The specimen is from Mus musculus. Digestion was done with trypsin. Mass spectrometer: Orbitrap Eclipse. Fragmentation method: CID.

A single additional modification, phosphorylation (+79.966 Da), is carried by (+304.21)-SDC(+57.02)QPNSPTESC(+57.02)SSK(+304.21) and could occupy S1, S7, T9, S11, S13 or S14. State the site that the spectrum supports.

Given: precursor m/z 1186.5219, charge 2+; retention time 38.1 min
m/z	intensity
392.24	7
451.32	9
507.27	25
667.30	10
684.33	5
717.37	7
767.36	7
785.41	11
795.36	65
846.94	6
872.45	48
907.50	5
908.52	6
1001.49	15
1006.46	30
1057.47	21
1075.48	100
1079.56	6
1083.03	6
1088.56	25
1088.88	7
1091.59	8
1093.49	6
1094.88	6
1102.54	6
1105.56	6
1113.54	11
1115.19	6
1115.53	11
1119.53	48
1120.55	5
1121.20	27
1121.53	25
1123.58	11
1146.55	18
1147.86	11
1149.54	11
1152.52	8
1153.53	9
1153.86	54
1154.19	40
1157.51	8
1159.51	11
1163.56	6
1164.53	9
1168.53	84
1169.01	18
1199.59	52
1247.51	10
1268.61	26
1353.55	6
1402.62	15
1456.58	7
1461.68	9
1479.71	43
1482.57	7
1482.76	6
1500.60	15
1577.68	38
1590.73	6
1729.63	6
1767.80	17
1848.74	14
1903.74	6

The site of modification is S7; the peptide is (+304.21)-SDC(+57.02)QPNS(+79.97)PTESC(+57.02)SSK(+304.21). Modification at S7 explains y7 at 1102.54 and y8 at 1199.59; modification at T9 does not. When tested against y5 at 872.45, y8 at 1199.59 and b10 at 1500.60, the placement at S7 holds and the placement at S11 does not. S7 accounts for b4 at 795.36, b6 at 1006.46 and y11 at 1577.68, which S1 cannot do.

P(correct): 99%
Matched peaks:
- b1, 392.24
- y1, 451.32
- b2, 507.27
- b3, 667.30
- a4, 767.36
- y4, 785.41
- b4, 795.36
- y5, 872.45
- y6, 1001.49
- b6, 1006.46
- b7-98, 1075.48
- y7, 1102.54
- y8, 1199.59
- y9-98, 1268.61
- b9-18, 1353.55
- b10-98, 1402.62
- y11-98, 1479.71
- b10-18, 1482.57
- b10, 1500.60
- y11, 1577.68
- y13-98, 1767.80
- y13-17, 1848.74